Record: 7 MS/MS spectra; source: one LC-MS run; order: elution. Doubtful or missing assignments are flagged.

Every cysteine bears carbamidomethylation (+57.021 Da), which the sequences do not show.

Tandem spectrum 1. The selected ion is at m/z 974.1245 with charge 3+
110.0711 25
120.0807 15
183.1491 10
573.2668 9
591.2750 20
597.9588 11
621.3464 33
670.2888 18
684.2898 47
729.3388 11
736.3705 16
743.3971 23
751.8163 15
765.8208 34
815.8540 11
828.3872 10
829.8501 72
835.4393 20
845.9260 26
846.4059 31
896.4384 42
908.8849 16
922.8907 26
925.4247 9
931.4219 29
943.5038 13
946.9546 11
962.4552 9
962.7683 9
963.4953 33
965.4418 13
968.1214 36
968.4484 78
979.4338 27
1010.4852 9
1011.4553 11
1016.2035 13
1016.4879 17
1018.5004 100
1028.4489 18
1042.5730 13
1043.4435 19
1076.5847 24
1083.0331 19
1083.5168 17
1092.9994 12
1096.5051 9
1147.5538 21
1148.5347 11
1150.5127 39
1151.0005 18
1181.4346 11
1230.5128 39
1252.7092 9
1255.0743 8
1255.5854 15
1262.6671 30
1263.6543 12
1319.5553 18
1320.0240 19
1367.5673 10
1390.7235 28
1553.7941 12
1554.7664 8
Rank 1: RGGAGGWSPSDSDHYQWLQVDFGNRK, probability 90%
Fragment annotation:
110.0711 25 imm(H)
120.0807 15 imm(F)
183.1491 10 unknown
573.2668 9 unknown
591.2750 20 unknown
597.9588 11 unknown
621.3464 33 y5
670.2888 18 unknown
684.2898 47 b14++
729.3388 11 b8
736.3705 16 y6
743.3971 23 unknown
751.8163 15 unknown
765.8208 34 b15++
815.8540 11 unknown
828.3872 10 unknown
829.8501 72 b16++
835.4393 20 y7
845.9260 26 y13++
846.4059 31 unknown
896.4384 42 unknown
908.8849 16 unknown
922.8907 26 b17++
925.4247 9 unknown
931.4219 29 unknown
943.5038 13 unknown
946.9546 11 y15++
962.4552 9 unknown
962.7683 9 unknown
963.4953 33 y8
965.4418 13 unknown
968.1214 36 parent-H2O+++
968.4484 78 parent-NH3+++
979.4338 27 b18++
1010.4852 9 unknown
1011.4553 11 unknown
1016.2035 13 unknown
1016.4879 17 unknown
1018.5004 100 unknown
1028.4489 18 b11
1042.5730 13 unknown
1043.4435 19 b19++
1076.5847 24 y9
1083.0331 19 unknown
1083.5168 17 unknown
1092.9994 12 b20++
1096.5051 9 y18++
1147.5538 21 unknown
1148.5347 11 unknown
1150.5127 39 b21++
1151.0005 18 unknown
1181.4346 11 unknown
1230.5128 39 b13
1252.7092 9 unknown
1255.0743 8 unknown
1255.5854 15 unknown
1262.6671 30 y10
1263.6543 12 unknown
1319.5553 18 unknown
1320.0240 19 unknown
1367.5673 10 b14
1390.7235 28 y11
1553.7941 12 y12
1554.7664 8 unknown

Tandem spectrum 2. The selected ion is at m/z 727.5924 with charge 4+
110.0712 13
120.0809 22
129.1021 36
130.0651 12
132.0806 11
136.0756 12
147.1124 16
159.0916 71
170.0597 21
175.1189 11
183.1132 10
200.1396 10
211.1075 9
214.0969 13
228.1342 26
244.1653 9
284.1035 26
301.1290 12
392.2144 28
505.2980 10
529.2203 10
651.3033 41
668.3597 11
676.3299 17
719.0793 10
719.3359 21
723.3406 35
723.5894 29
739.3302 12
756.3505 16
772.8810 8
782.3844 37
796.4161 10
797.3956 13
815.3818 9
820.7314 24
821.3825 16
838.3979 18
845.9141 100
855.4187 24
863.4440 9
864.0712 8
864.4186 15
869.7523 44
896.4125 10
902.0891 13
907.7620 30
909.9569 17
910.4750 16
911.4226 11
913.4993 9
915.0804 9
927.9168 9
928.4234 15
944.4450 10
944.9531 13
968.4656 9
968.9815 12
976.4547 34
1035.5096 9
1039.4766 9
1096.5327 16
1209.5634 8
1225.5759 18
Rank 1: WNFDFQNHKPLEGRYEWQEVER, probability 90%
Fragment annotation:
110.0712 13 imm(H)
120.0809 22 imm(F)
129.1021 36 unknown
130.0651 12 unknown
132.0806 11 unknown
136.0756 12 imm(Y)
147.1124 16 unknown
159.0916 71 imm(W)
170.0597 21 unknown
175.1189 11 y1
183.1132 10 unknown
200.1396 10 unknown
211.1075 9 unknown
214.0969 13 unknown
228.1342 26 unknown
244.1653 9 unknown
284.1035 26 b2-NH3
301.1290 12 b2
392.2144 28 unknown
505.2980 10 unknown
529.2203 10 unknown
651.3033 41 unknown
668.3597 11 unknown
676.3299 17 y10++
719.0793 10 unknown
719.3359 21 unknown
723.3406 35 parent-NH3++++
723.5894 29 parent-NH3++++ isotope
739.3302 12 unknown
756.3505 16 unknown
772.8810 8 unknown
782.3844 37 y18+++
796.4161 10 unknown
797.3956 13 y12++
815.3818 9 unknown
820.7314 24 y19+++
821.3825 16 unknown
838.3979 18 unknown
845.9141 100 y13++
855.4187 24 unknown
863.4440 9 unknown
864.0712 8 unknown
864.4186 15 unknown
869.7523 44 y20+++
896.4125 10 unknown
902.0891 13 unknown
907.7620 30 y21+++
909.9569 17 y14++
910.4750 16 unknown
911.4226 11 unknown
913.4993 9 unknown
915.0804 9 unknown
927.9168 9 unknown
928.4234 15 unknown
944.4450 10 unknown
944.9531 13 unknown
968.4656 9 unknown
968.9815 12 unknown
976.4547 34 unknown
1035.5096 9 y16++
1039.4766 9 unknown
1096.5327 16 unknown
1209.5634 8 unknown
1225.5759 18 unknown

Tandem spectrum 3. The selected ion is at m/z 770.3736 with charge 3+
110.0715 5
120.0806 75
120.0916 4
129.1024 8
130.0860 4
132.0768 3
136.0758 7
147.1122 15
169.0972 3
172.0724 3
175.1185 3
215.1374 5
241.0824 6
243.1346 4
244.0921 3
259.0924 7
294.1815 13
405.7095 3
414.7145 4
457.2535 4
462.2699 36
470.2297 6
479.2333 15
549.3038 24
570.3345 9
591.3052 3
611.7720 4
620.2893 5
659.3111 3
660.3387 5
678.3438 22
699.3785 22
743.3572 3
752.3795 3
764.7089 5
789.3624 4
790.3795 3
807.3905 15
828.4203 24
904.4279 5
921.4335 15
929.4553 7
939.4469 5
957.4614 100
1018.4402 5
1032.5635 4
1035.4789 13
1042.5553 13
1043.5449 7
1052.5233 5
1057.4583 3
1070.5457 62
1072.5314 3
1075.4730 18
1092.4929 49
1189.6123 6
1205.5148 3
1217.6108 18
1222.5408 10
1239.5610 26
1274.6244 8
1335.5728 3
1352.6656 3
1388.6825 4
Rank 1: ARQTLEEELFGNNEESPAFK, probability 99%
Fragment annotation:
110.0715 5 unknown
120.0806 75 imm(F)
120.0916 4 unknown
129.1024 8 y1-H2O
130.0860 4 y1-NH3
132.0768 3 unknown
136.0758 7 unknown
147.1122 15 y1
169.0972 3 internal PA
172.0724 3 internal GN
175.1185 3 unknown
215.1374 5 internal TL
241.0824 6 internal EE-H2O
243.1346 4 internal LE
244.0921 3 internal NE
259.0924 7 internal EE
294.1815 13 y2
405.7095 3 b7-H2O++
414.7145 4 b7++
457.2535 4 b4
462.2699 36 y4
470.2297 6 b8-H2O++
479.2333 15 b8++
549.3038 24 y5
570.3345 9 b5
591.3052 3 unknown
611.7720 4 y11-NH3++
620.2893 5 y11++
659.3111 3 unknown
660.3387 5 y6-H2O
678.3438 22 y6
699.3785 22 b6
743.3572 3 b13-NH3++
752.3795 3 unknown
764.7089 5 unknown
789.3624 4 unknown
790.3795 3 unknown
807.3905 15 y7
828.4203 24 b7
904.4279 5 unknown
921.4335 15 y8
929.4553 7 unknown
939.4469 5 b8-H2O
957.4614 100 b8
1018.4402 5 y9-NH3
1032.5635 4 unknown
1035.4789 13 y9
1042.5553 13 a9
1043.5449 7 unknown
1052.5233 5 b9-H2O
1057.4583 3 unknown
1070.5457 62 b9
1072.5314 3 unknown
1075.4730 18 y10-NH3
1092.4929 49 y10
1189.6123 6 a10
1205.5148 3 unknown
1217.6108 18 b10
1222.5408 10 y11-NH3
1239.5610 26 y11
1274.6244 8 b11
1335.5728 3 unknown
1352.6656 3 y12
1388.6825 4 b12

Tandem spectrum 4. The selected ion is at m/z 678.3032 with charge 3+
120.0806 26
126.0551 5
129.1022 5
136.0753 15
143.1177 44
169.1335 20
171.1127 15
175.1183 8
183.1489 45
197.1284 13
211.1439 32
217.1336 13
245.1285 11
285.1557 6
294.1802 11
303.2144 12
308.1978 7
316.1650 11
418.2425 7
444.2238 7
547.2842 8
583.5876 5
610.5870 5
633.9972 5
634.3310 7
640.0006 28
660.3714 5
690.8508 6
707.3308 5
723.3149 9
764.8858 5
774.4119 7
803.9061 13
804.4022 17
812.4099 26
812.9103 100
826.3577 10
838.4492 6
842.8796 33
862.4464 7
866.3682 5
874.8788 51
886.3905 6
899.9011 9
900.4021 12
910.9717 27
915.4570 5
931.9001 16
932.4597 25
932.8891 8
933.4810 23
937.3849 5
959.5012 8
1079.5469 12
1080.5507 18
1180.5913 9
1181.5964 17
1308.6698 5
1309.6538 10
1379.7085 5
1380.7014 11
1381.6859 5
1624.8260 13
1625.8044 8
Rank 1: GLNPFERDSMYSQM[Oxidation]WR, probability 80%; or GLNPFERDSM[Oxidation]YSQMWR, probability 10%
Same sequence; the site is what is uncertain.
Fragment annotation (best match):
120.0806 26 imm(F)
126.0551 5 unknown
129.1022 5 unknown
136.0753 15 imm(Y)
143.1177 44 a2
169.1335 20 unknown
171.1127 15 b2
175.1183 8 y1
183.1489 45 unknown
197.1284 13 unknown
211.1439 32 unknown
217.1336 13 unknown
245.1285 11 unknown
285.1557 6 b3
294.1802 11 unknown
303.2144 12 unknown
308.1978 7 unknown
316.1650 11 unknown
418.2425 7 unknown
444.2238 7 unknown
547.2842 8 unknown
583.5876 5 y13+++
610.5870 5 unknown
633.9972 5 unknown
634.3310 7 unknown
640.0006 28 unknown
660.3714 5 unknown
690.8508 6 unknown
707.3308 5 unknown
723.3149 9 y5
764.8858 5 unknown
774.4119 7 unknown
803.9061 13 unknown
804.4022 17 unknown
812.4099 26 unknown
812.9103 100 unknown
826.3577 10 y12++
838.4492 6 unknown
842.8796 33 y13-CH4SO++
862.4464 7 unknown
866.3682 5 y13-NH3++
874.8788 51 y13++
886.3905 6 y6
899.9011 9 y14-CH4SO++
900.4021 12 y14-CH4SO++ isotope
910.9717 27 unknown
915.4570 5 unknown
931.9001 16 y14++
932.4597 25 unknown
932.8891 8 unknown
933.4810 23 unknown
937.3849 5 unknown
959.5012 8 unknown
1079.5469 12 unknown
1080.5507 18 unknown
1180.5913 9 unknown
1181.5964 17 unknown
1308.6698 5 unknown
1309.6538 10 unknown
1379.7085 5 unknown
1380.7014 11 unknown
1381.6859 5 unknown
1624.8260 13 unknown
1625.8044 8 unknown
Likely interfering peptide: LPPVPFAQTFGTNLEDRK [z=3] - 211.1439 (b2); 303.2144 (y2); 308.1978 (b3); 418.2425 (y3); 547.2842 (y4); 660.3714 (y5); 774.4119 (y6); 1079.5469 (y9); 1180.5913 (y10)

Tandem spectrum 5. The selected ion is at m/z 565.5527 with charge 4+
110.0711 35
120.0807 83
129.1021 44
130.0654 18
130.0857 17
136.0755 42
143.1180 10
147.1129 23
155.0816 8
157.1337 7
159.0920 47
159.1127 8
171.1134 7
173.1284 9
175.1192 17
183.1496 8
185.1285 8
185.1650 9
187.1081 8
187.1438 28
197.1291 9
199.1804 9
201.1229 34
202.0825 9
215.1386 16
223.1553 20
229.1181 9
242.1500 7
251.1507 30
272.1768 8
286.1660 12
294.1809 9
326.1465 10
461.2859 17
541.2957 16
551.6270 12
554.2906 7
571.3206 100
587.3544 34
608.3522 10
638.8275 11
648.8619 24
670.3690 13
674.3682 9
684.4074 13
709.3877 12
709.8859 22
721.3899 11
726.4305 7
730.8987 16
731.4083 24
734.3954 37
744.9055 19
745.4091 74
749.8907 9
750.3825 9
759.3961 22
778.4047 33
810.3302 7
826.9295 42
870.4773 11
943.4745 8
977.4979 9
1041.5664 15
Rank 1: VSLERLDLDLTSDSQPPVFK, probability 90%
Fragment annotation:
110.0711 35 unknown
120.0807 83 imm(F)
129.1021 44 y1-H2O
130.0654 18 unknown
130.0857 17 y1-NH3
136.0755 42 unknown
143.1180 10 unknown
147.1129 23 y1
155.0816 8 unknown
157.1337 7 unknown
159.0920 47 unknown
159.1127 8 a2
171.1134 7 unknown
173.1284 9 unknown
175.1192 17 unknown
183.1496 8 unknown
185.1285 8 unknown
185.1650 9 unknown
187.1081 8 b2
187.1438 28 unknown
197.1291 9 y3++
199.1804 9 unknown
201.1229 34 unknown
202.0825 9 unknown
215.1386 16 unknown
223.1553 20 unknown
229.1181 9 unknown
242.1500 7 unknown
251.1507 30 unknown
272.1768 8 unknown
286.1660 12 unknown
294.1809 9 y2
326.1465 10 unknown
461.2859 17 unknown
541.2957 16 unknown
551.6270 12 unknown
554.2906 7 unknown
571.3206 100 unknown
587.3544 34 y5
608.3522 10 unknown
638.8275 11 unknown
648.8619 24 unknown
670.3690 13 unknown
674.3682 9 unknown
684.4074 13 unknown
709.3877 12 unknown
709.8859 22 unknown
721.3899 11 unknown
726.4305 7 unknown
730.8987 16 unknown
731.4083 24 unknown
734.3954 37 unknown
744.9055 19 unknown
745.4091 74 unknown
749.8907 9 unknown
750.3825 9 unknown
759.3961 22 unknown
778.4047 33 unknown
810.3302 7 unknown
826.9295 42 unknown
870.4773 11 unknown
943.4745 8 unknown
977.4979 9 unknown
1041.5664 15 b9

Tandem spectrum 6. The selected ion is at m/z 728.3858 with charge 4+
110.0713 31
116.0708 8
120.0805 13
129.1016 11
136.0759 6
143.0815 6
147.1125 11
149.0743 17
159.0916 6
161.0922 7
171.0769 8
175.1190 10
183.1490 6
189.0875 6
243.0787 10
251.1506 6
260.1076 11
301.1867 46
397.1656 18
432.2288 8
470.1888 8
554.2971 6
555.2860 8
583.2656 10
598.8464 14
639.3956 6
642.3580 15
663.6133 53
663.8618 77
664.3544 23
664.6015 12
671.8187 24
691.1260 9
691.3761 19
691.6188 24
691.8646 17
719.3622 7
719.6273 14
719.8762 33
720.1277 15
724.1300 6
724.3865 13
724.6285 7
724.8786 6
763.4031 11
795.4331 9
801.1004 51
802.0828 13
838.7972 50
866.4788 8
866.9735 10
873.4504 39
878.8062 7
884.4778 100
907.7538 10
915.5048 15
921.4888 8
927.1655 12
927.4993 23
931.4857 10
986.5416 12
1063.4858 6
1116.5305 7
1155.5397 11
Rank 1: MQHLIAREAEAAMFHRLLFEELVR, probability 90%
Fragment annotation:
110.0713 31 imm(H)
116.0708 8 unknown
120.0805 13 imm(F)
129.1016 11 unknown
136.0759 6 unknown
143.0815 6 unknown
147.1125 11 unknown
149.0743 17 unknown
159.0916 6 unknown
161.0922 7 unknown
171.0769 8 unknown
175.1190 10 y1
183.1490 6 unknown
189.0875 6 unknown
243.0787 10 b2-NH3
251.1506 6 unknown
260.1076 11 b2
301.1867 46 unknown
397.1656 18 b3
432.2288 8 unknown
470.1888 8 unknown
554.2971 6 y13+++
555.2860 8 unknown
583.2656 10 unknown
598.8464 14 unknown
639.3956 6 unknown
642.3580 15 unknown
663.6133 53 y22++++
663.8618 77 y22++++ isotope
664.3544 23 unknown
664.6015 12 unknown
671.8187 24 unknown
691.1260 9 unknown
691.3761 19 unknown
691.6188 24 unknown
691.8646 17 unknown
719.3622 7 unknown
719.6273 14 unknown
719.8762 33 unknown
720.1277 15 unknown
724.1300 6 parent-NH3++++
724.3865 13 parent-NH3++++ isotope
724.6285 7 unknown
724.8786 6 unknown
763.4031 11 y19+++
795.4331 9 y12++
801.1004 51 y20+++
802.0828 13 unknown
838.7972 50 y21+++
866.4788 8 y14++
866.9735 10 y14++ isotope
873.4504 39 unknown
878.8062 7 unknown
884.4778 100 y22+++
907.7538 10 unknown
915.5048 15 unknown
921.4888 8 unknown
927.1655 12 y23+++
927.4993 23 y23+++ isotope
931.4857 10 unknown
986.5416 12 unknown
1063.4858 6 unknown
1116.5305 7 unknown
1155.5397 11 unknown

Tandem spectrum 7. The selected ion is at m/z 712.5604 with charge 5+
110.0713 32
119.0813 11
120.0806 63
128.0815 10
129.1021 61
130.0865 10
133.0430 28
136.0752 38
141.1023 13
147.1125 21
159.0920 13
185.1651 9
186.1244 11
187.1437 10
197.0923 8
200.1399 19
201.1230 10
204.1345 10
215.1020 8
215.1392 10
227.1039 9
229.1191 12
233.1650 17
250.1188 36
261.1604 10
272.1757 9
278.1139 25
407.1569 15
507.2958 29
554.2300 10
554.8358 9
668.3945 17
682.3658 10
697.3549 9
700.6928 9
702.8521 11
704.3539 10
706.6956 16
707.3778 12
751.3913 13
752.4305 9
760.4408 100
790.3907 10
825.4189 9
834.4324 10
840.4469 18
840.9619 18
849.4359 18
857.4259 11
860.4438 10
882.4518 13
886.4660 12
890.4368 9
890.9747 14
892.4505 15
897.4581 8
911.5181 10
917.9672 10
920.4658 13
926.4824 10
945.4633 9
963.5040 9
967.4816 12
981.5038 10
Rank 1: NYEFMWNPHLGYILTCPSNLGTGLRAGVHIK, probability 90%
Fragment annotation:
110.0713 32 imm(H)
119.0813 11 unknown
120.0806 63 imm(F)
128.0815 10 unknown
129.1021 61 y1-H2O
130.0865 10 y1-NH3
133.0430 28 imm(C(cam))
136.0752 38 imm(Y)
141.1023 13 unknown
147.1125 21 y1
159.0920 13 imm(W)
185.1651 9 unknown
186.1244 11 unknown
187.1437 10 internal LT-CO
197.0923 8 unknown
200.1399 19 unknown
201.1230 10 unknown
204.1345 10 unknown
215.1020 8 unknown
215.1392 10 internal LT
227.1039 9 unknown
229.1191 12 unknown
233.1650 17 unknown
250.1188 36 a2
261.1604 10 unknown
272.1757 9 unknown
278.1139 25 b2
407.1569 15 b3
507.2958 29 y15+++
554.2300 10 b4
554.8358 9 y11++
668.3945 17 y13++
682.3658 10 unknown
697.3549 9 unknown
700.6928 9 unknown
702.8521 11 unknown
704.3539 10 unknown
706.6956 16 unknown
707.3778 12 unknown
751.3913 13 unknown
752.4305 9 unknown
760.4408 100 y15++
790.3907 10 unknown
825.4189 9 unknown
834.4324 10 unknown
840.4469 18 y16++
840.9619 18 unknown
849.4359 18 unknown
857.4259 11 unknown
860.4438 10 unknown
882.4518 13 y17-NH3++
886.4660 12 unknown
890.4368 9 unknown
890.9747 14 y17++
892.4505 15 unknown
897.4581 8 unknown
911.5181 10 unknown
917.9672 10 unknown
920.4658 13 unknown
926.4824 10 unknown
945.4633 9 unknown
963.5040 9 unknown
967.4816 12 unknown
981.5038 10 unknown

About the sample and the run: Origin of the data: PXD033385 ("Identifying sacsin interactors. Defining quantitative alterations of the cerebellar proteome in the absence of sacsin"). Species listed for the study: Homo sapiens and Mus musculus. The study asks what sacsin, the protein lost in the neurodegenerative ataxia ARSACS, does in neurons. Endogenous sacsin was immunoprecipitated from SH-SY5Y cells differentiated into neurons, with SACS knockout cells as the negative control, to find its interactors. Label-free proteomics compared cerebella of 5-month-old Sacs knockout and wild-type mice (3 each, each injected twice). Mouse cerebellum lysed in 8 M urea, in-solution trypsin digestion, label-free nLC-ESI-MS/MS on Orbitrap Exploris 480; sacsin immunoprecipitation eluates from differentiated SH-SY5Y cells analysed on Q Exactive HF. Experimental condition: strain: C57BL/6; material: cerebellum; genotype: wild type; extract: whole tissue lysate (8 M urea); method: Orbitrap Exploris 480. The proteins underwent trypsin digestion. The peptide ions were fragmented by HCD.